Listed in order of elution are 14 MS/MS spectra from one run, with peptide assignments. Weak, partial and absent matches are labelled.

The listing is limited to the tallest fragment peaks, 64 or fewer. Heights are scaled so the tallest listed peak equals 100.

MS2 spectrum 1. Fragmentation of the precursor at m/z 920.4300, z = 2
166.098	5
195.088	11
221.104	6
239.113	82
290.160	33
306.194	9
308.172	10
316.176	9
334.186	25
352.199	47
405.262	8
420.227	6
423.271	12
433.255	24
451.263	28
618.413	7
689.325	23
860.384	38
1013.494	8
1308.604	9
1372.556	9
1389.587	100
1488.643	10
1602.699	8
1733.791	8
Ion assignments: 221.104 -> b2-H2O; 239.113 -> b2; 334.186 -> b3-H2O; 352.199 -> b3; 420.227 -> y3; 423.271 -> a4; 433.255 -> b4-H2O; 451.263 -> b4; 689.325 -> y6; 860.384 -> y8; 1372.556 -> y13-NH3; 1389.587 -> y13; 1488.643 -> y14
What it could be:
  HTIVPESTDGNGPDW(ox)AK (prob. 40%)
  anything else (prob. 60%)

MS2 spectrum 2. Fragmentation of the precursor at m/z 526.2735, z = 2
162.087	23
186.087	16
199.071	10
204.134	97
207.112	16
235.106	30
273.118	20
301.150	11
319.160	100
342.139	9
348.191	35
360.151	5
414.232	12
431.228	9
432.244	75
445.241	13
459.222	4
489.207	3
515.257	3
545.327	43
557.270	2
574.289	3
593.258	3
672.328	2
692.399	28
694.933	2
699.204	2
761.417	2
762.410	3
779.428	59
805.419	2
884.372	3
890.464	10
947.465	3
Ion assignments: no assignments
What it could be: unassigned

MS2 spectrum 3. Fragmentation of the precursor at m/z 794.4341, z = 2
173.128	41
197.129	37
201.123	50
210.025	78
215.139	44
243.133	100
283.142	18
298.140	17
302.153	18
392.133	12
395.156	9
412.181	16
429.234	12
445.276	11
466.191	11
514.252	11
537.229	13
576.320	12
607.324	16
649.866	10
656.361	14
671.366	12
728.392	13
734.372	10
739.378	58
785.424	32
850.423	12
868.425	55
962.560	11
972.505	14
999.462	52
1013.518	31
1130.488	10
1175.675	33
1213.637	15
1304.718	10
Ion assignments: 201.123 -> y2-NH3; 283.142 -> b3; 298.140 -> int(PAE); 395.156 -> b4-NH3; 412.181 -> b4; 466.191 -> b5-NH3; 537.229 -> b6-NH3; 728.392 -> y14-NH3^2; 962.560 -> y8; 1175.675 -> y11; 1304.718 -> y12
What it could be:
  NPAEAAAEINKFIAK with an M+1 precursor (prob. 60%)
  anything else (prob. 40%)

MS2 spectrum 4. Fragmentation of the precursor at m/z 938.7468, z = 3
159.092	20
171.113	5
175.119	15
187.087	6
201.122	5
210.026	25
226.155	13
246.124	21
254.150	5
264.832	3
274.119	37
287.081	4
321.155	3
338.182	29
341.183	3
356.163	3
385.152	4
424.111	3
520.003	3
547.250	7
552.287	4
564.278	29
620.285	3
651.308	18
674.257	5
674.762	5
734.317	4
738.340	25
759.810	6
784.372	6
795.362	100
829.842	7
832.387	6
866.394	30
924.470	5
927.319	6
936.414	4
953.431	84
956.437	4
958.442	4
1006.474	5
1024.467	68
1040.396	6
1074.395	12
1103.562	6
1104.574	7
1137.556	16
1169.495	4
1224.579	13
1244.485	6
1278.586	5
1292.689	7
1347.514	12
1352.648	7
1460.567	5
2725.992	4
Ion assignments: 159.092 -> Imm-W; 171.113 -> int(LG); 175.119 -> y1; 201.122 -> int(SL); 246.124 -> a2; 274.119 -> b2; 321.155 -> y2-NH3; 338.182 -> y2; 547.250 -> y4-NH3; 564.278 -> y4; 651.308 -> y5; 674.257 -> b11^2; 674.762 -> b11^2+i; 738.340 -> y6; 795.362 -> y7; 866.394 -> y8; 936.414 -> y9-NH3; 953.431 -> y9; 1024.467 -> y10; 1137.556 -> y11; 1224.579 -> y12; 1278.586 -> y13-NH3; 1347.514 -> b11; 1352.648 -> y14
What it could be:
  SWFGAEEHC(cam)NELGASLASAGSSPEYR with an M+2 precursor (prob. 99%)
Molecular formula: C120H174N34O43S; Theoretical neutral mass: 2811.2195 Da; Intensity explained: 75%

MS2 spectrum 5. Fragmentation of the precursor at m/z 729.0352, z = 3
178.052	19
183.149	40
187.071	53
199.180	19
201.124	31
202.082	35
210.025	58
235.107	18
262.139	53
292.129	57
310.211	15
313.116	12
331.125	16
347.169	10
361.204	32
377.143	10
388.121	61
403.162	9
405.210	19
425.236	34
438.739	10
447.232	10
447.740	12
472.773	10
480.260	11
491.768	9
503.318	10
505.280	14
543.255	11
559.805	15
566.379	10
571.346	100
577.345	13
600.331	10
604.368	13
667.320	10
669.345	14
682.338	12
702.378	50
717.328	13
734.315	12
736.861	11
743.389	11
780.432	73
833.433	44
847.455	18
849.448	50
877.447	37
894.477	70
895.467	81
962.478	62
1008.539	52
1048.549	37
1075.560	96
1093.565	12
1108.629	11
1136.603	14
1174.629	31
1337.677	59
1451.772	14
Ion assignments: 202.082 -> b3; 262.139 -> y2; 313.116 -> b4-H2O; 331.125 -> b4; 405.210 -> int(YQL); 503.318 -> y4; 604.368 -> y5; 669.345 -> y11^2; 847.455 -> y7; 962.478 -> y8; 1075.560 -> y9; 1174.629 -> y10
What it could be:
  SGGEYQLIYVLN(deam)QDTIKDK (prob. 95%)
Molecular formula: C97H153N23O34; Theoretical neutral mass: 2184.0950 Da; Intensity explained: 22%

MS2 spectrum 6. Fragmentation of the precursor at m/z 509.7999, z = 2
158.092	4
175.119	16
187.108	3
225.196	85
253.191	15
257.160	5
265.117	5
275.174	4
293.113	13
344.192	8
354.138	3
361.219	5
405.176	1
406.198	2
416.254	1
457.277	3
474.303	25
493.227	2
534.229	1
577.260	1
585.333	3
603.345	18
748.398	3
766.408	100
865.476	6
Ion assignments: 158.092 -> y1-NH3; 175.119 -> y1; 187.108 -> int(SV); 225.196 -> a2; 253.191 -> b2; 257.160 -> y2-NH3; 265.117 -> int(YE-CO); 293.113 -> int(YE); 344.192 -> y3-NH3; 361.219 -> y3; 406.198 -> int(IYE); 416.254 -> b3; 457.277 -> y4-NH3; 474.303 -> y4; 493.227 -> int(YELS); 585.333 -> y5-H2O; 603.345 -> y5; 748.398 -> y6-H2O; 766.408 -> y6
What it could be:
  (+26)-LIYELSVR (prob. 85%)
  anything else (prob. 15%)
Theoretical neutral mass: 1017.5859 Da; Intensity explained: 95%

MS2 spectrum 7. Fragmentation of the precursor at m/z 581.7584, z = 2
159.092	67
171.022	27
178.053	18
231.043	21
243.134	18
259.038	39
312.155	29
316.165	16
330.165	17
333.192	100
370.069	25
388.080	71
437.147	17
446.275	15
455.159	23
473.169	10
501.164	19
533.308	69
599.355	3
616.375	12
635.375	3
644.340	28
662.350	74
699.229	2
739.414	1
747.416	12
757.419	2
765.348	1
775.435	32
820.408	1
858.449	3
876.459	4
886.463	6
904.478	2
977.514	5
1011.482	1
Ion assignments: 159.092 -> Imm-W; 231.043 -> a2; 243.134 -> int(EL); 259.038 -> b2; 312.155 -> int(LES-H2O); 316.165 -> y2-NH3; 330.165 -> int(LES); 333.192 -> y2; 370.069 -> b3-H2O; 388.080 -> b3; 446.275 -> y3; 473.169 -> a4; 501.164 -> b4; 533.308 -> y4; 644.340 -> y5-H2O; 662.350 -> y5; 699.229 -> b6-H2O; 757.419 -> y6-H2O; 775.435 -> y6; 886.463 -> y7-H2O; 904.478 -> y7
What it could be:
  C(pyrocam)DELESLWK (prob. 75%)
  anything else (prob. 25%)

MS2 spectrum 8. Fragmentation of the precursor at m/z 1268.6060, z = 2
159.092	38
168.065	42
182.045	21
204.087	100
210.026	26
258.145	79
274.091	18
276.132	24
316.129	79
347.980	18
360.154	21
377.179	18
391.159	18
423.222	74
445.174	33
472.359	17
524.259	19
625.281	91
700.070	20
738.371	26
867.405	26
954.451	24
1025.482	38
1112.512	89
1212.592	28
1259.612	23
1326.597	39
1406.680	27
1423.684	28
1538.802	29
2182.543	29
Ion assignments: 159.092 -> Imm-W; 258.145 -> y2-H2O; 276.132 -> int(FQ); 316.129 -> b2; 377.179 -> int(FQT); 423.222 -> y3; 445.174 -> b3; 625.281 -> y5; 738.371 -> y6; 867.405 -> y7; 954.451 -> y8; 1025.482 -> y9; 1112.512 -> y10; 1259.612 -> precursor-NH3^2; 1326.597 -> y12; 1406.680 -> b11-NH3; 1423.684 -> b11
What it could be:
  WEEFFQTLKDVSASEISDFEK with an M+1 precursor (prob. 99%)
Molecular formula: C116H167N25O39; Theoretical neutral mass: 2534.1853 Da; Intensity explained: 65%

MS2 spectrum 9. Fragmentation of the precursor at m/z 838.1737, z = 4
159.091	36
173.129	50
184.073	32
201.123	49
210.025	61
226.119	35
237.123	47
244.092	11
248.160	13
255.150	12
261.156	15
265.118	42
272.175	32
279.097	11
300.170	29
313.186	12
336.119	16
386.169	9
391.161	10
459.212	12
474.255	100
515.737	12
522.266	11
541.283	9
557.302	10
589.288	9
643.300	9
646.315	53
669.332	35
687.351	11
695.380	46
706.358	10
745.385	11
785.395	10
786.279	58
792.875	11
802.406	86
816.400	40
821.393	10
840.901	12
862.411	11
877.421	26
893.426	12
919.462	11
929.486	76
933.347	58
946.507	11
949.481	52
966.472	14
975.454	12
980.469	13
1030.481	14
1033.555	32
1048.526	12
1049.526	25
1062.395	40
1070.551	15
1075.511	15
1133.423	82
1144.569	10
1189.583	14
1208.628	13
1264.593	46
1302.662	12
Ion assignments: 173.129 -> a2; 201.123 -> b2; 261.156 -> y2; 386.169 -> int(VGDN); 589.288 -> y5; 646.315 -> y6; 745.385 -> y7; 785.395 -> y21^3; 802.406 -> y8; 949.481 -> y9; 1049.526 -> y29^3
What it could be:
  SLLGYSTSALDQTDDKLLDVYVFGVGDNVNK with an M+3 precursor (prob. 90%)
Molecular formula: C148H232N36O52; Theoretical neutral mass: 3345.6616 Da; Intensity explained: 22%

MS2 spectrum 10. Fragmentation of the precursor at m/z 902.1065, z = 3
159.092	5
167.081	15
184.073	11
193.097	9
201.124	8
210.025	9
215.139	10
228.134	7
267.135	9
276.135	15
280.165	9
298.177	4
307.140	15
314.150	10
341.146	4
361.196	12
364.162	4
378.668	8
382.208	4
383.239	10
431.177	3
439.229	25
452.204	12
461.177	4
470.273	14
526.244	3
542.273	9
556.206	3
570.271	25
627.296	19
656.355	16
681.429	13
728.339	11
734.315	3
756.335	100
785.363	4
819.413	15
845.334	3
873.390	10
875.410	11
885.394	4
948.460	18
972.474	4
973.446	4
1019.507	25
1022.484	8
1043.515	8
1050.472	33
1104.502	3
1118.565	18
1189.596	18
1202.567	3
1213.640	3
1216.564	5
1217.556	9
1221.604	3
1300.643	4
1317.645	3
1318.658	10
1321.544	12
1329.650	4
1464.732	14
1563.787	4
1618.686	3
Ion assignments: no assignments
What it could be: none found

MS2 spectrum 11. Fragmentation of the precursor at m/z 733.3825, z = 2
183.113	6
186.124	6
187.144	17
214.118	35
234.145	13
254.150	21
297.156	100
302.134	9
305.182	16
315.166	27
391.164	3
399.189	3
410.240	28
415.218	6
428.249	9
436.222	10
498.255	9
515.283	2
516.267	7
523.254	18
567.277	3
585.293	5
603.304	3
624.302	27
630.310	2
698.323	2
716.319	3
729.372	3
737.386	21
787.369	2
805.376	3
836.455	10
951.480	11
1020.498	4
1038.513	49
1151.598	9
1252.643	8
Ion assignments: 186.124 -> a2; 214.118 -> b2; 234.145 -> y2; 297.156 -> b3-H2O; 302.134 -> int(SDV); 305.182 -> y3; 315.166 -> b3; 391.164 -> int(TSMA); 410.240 -> b4-H2O; 415.218 -> int(ISDV); 428.249 -> b4; 436.222 -> y4; 515.283 -> b5; 523.254 -> y5; 624.302 -> y6; 630.310 -> b6; 729.372 -> b7; 737.386 -> y7; 836.455 -> y8; 951.480 -> y9; 1020.498 -> y10-H2O; 1038.513 -> y10; 1151.598 -> y11; 1252.643 -> y12
What it could be:
  (carb)-AVTISDVITSMASK (prob. 80%)
  anything else (prob. 20%)

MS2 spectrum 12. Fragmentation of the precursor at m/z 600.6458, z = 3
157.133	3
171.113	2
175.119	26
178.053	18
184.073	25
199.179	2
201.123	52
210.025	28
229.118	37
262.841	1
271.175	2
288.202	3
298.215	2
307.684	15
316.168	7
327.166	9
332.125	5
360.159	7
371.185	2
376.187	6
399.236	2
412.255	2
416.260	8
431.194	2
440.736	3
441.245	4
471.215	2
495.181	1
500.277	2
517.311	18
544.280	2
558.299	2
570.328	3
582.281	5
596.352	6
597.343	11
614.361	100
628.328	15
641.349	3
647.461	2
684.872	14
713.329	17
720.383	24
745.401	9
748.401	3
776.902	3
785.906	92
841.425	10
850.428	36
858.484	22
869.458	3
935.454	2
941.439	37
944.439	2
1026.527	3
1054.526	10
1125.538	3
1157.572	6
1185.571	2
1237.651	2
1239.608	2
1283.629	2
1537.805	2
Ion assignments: 175.119 -> y1; 201.123 -> a2; 229.118 -> b2; 271.175 -> y2-NH3; 288.202 -> y2; 316.168 -> int(MAL); 360.159 -> b3; 399.236 -> y3-H2O; 431.194 -> b4; 440.736 -> b8^2; 544.280 -> b5; 570.328 -> y5-NH3; 628.328 -> y11^2; 684.872 -> y12^2; 720.383 -> y13^2; 776.902 -> y14-H2O^2; 785.906 -> y14^2; 1237.651 -> y11-H2O
What it could be:
  LDMALKHASNMLGELR with an M+1 precursor (prob. 40%)
  LMDALKHASNMLGELR with an M+1 precursor (prob. 35%)
  anything else (prob. 25%)

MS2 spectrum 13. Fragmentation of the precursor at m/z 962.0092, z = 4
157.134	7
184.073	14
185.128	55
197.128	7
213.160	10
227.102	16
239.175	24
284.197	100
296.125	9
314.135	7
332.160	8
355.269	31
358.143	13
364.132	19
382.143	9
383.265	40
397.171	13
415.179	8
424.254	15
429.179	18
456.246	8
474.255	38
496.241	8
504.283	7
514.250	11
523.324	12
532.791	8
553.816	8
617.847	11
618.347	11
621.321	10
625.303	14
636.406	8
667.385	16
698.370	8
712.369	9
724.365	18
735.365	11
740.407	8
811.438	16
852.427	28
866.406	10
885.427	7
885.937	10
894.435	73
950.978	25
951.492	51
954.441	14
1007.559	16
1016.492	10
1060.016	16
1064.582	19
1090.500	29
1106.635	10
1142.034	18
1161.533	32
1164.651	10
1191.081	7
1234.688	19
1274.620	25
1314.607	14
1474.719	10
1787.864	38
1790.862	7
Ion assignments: 157.134 -> a2; 185.128 -> b2; 197.128 -> int(VP); 213.160 -> int(VL); 227.102 -> int(PE); 284.197 -> b3; 296.125 -> int(PSE-H2O); 314.135 -> int(PSE); 355.269 -> a4; 358.143 -> int(PEM); 383.265 -> b4; 415.179 -> int(PSET); 424.254 -> int(PVVQ); 429.179 -> int(PEMA); 456.246 -> y4-H2O; 474.255 -> y4; 514.250 -> int(PSETV); 523.324 -> int(PVVQV); 621.321 -> y5; 625.303 -> int(PEMAPV); 636.406 -> int(PVVQVL); 735.365 -> y6; 740.407 -> b7; 811.438 -> b8; 866.406 -> y7; 885.427 -> y16-H2O^2; 894.435 -> y16^2; 950.978 -> y17^2; 1007.559 -> b10; 1090.500 -> y9; 1106.635 -> b11; 1161.533 -> y10; 1234.688 -> b12; 1274.620 -> y11; 1787.864 -> y16
What it could be:
  LAVVPEMAPVVQVLVYSM(ox)LPSETVIAHSMNFPTEK with an M+2 precursor (prob. 90%)
Molecular formula: C174H280N40O51S3; Theoretical neutral mass: 3841.9708 Da; Intensity explained: 65%

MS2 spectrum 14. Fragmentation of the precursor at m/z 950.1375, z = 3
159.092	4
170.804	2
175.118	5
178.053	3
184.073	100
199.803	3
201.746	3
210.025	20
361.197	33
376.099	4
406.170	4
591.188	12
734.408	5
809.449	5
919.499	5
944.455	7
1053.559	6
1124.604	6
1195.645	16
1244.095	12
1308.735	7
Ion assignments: 175.118 -> y1; 809.449 -> y7; 1053.559 -> y9; 1124.604 -> y10; 1195.645 -> y11; 1308.735 -> y12
What it could be:
  MYKHSNN(deam)KSMTSGAIAAMLSTILYGR with an M+2 precursor (prob. 30%)
  MYKHSN(deam)NKSMTSGAIAAMLSTILYGR with an M+2 precursor (prob. 30%)
  anything else (prob. 40%)

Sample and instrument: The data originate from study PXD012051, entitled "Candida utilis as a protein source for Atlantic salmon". The sample material stems from Salmo salar. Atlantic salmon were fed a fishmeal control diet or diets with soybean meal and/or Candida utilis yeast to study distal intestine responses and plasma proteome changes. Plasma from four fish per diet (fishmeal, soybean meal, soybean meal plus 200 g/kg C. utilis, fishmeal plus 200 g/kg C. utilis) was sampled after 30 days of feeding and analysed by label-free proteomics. Plasma diluted to 40 µg protein, in-solution trypsin digestion, ZipTip C18 cleanup; nanoLC on 50 cm Acclaim PepMap C18 coupled to Q Exactive, DDA top-10 HCD, label-free MS1 quantification with MaxQuant. Experimental condition: material: blood plasma. Proteolysis: trypsin. Acquisition instrument: Q Exactive.